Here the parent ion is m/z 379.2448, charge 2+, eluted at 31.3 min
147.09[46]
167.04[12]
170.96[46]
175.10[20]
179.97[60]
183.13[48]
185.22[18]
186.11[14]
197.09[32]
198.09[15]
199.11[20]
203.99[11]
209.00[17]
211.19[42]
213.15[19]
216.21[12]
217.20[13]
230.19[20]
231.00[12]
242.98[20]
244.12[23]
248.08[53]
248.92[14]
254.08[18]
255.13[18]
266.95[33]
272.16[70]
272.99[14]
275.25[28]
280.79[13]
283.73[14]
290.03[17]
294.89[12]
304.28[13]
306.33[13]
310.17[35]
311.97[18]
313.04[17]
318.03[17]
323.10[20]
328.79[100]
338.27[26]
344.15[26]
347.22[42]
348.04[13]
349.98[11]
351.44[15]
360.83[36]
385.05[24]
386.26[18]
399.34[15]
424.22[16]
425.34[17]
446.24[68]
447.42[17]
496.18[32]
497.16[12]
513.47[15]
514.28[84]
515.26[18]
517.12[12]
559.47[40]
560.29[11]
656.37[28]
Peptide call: TPIVVTK [almost certain, 99%]
Modified residues: none; Elemental formula: C35H64N8O10; Mass error: +0.7 ppm; Protein match: Lipoprotein (HMPREF0389_00927, D6GQF2); Residues: 130-136; Species: Filifactor alocis; Neutral mass: 756.475 Da
Explained peaks:
147.09[46] = y1+
167.04[12] = none
170.96[46] = a2+
175.10[20] = none
179.97[60] = none
183.13[48] = none
185.22[18] = none
186.11[14] = none
197.09[32] = none
198.09[15] = none
199.11[20] = b2+
203.99[11] = none
209.00[17] = none
211.19[42] = none
213.15[19] = none
216.21[12] = none
217.20[13] = none
230.19[20] = none
231.00[12] = none
242.98[20] = none
244.12[23] = none
248.08[53] = y2+
248.92[14] = none
254.08[18] = none
255.13[18] = none
266.95[33] = none
272.16[70] = none
272.99[14] = none
275.25[28] = none
280.79[13] = none
283.73[14] = none
290.03[17] = none
294.89[12] = none
304.28[13] = none
306.33[13] = none
310.17[35] = none
311.97[18] = none
313.04[17] = none
318.03[17] = none
323.10[20] = none
328.79[100] = y6++
338.27[26] = none
344.15[26] = none
347.22[42] = y3+
348.04[13] = none
349.98[11] = none
351.44[15] = none
360.83[36] = none
385.05[24] = none
386.26[18] = none
399.34[15] = none
424.22[16] = none
425.34[17] = none
446.24[68] = y4+
447.42[17] = y4+ iso1
496.18[32] = none
497.16[12] = none
513.47[15] = none
514.28[84] = none
515.26[18] = none
517.12[12] = none
559.47[40] = y5+
560.29[11] = y5+ iso1
656.37[28] = y6+

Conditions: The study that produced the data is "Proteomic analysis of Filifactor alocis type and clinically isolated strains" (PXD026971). Sample organism: Filifactor alocis. Sample conditions: material: cells; medium: fastidious anaerobe agar; time: 3 days; extract: tryptic digest (PreOmics iST). The proteins had been digested by trypsin. Instrument: Orbitrap Fusion (fragmentation by HCD). Fragments were measured at unit resolution, so match them within 0.5 m/z.